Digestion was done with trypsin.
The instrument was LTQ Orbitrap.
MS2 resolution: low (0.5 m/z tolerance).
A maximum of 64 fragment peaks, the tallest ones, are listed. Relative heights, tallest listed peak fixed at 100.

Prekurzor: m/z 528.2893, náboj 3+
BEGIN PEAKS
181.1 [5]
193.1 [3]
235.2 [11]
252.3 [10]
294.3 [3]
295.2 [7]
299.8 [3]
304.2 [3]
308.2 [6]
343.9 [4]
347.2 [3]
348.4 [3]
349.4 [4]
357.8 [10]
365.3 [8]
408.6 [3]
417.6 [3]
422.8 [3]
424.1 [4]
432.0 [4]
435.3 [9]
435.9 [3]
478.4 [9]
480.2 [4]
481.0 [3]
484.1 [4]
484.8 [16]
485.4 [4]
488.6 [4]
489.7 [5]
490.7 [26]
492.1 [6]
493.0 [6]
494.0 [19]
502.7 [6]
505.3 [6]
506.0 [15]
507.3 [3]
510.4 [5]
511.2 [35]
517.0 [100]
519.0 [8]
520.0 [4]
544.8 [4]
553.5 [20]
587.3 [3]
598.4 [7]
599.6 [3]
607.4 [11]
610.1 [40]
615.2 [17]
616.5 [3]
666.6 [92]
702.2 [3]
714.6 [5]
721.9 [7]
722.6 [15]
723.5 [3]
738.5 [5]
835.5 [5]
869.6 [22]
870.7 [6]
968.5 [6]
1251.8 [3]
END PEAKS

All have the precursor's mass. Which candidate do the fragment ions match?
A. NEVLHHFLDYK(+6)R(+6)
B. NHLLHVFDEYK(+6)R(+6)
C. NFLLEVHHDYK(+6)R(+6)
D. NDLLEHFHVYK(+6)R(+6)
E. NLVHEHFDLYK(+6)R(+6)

B (NHLLHVFDEYK(+6)R(+6)).

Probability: 99%
Fragment annotation: y1 at 181.1; b2-NH3 at 235.2; b2 at 252.3; b3-H2O at 347.2; b6²⁺ at 357.8; b3 at 365.3; y6²⁺ at 435.3; y3 or b4 at 478.4; y7²⁺ at 484.8; y11³⁺ at 490.7; y8²⁺ or b9²⁺ at 553.5; b5-NH3 at 598.4; b5-NH3 iso1 at 599.6; y4 at 607.4; y9²⁺ at 610.1; b5 at 615.2; y10²⁺ at 666.6; b11²⁺ at 702.2; b6 at 714.6; y5 at 722.6; y5 iso1 at 723.5; y6 at 869.6; y6 iso1 at 870.7; y7 at 968.5